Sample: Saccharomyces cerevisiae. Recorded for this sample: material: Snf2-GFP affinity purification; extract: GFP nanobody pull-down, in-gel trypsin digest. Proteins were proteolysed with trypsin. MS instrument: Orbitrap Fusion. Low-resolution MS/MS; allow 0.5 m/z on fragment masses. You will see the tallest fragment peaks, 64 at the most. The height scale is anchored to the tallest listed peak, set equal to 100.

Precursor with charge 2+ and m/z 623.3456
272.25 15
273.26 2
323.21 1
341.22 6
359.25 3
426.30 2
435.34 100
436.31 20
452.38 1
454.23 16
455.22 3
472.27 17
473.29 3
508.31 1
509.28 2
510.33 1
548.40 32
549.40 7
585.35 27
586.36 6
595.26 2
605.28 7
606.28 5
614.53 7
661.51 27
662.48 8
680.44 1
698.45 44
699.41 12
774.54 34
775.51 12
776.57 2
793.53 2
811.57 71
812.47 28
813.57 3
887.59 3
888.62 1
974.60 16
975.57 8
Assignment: [Formyl]-QDSILIIYPR (prob. 90%)
Modifications: formylation on the N-terminus
Monoisotopic mass: 1244.6765 Da
Precursor mass error: +0.1 ppm
Bond coverage: 5 of 9
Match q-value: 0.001
Source protein: Actin-like protein ARP9 (ARP9, Q05123)
Residues: 6-15
Organism: Saccharomyces cerevisiae
Precursor neutral mass: 1244.677 Da
Order taken from the database: Q1-S3, Y8-R10
Assigned peaks:
  435.34 y3
  548.40 y4
  661.51 y5
  774.54 y6
  887.59 y7
  359.25 b3
  472.27 b4
  585.35 b5
  698.45 b6
  811.57 b7
  341.22 b3-H2O
  454.23 b4-H2O
  680.44 b6-H2O
  793.53 b7-H2O
  272.25 y2 or b2
  974.60 b8 or y8
  614.53 precursor-H2O++
  436.31 y3 isotope
  473.29 b4 isotope
  549.40 y4 isotope
  586.36 b5 isotope
  662.48 y5 isotope
  699.41 b6 isotope
  775.51 y6 isotope
  812.47 b7 isotope
  888.62 y7 isotope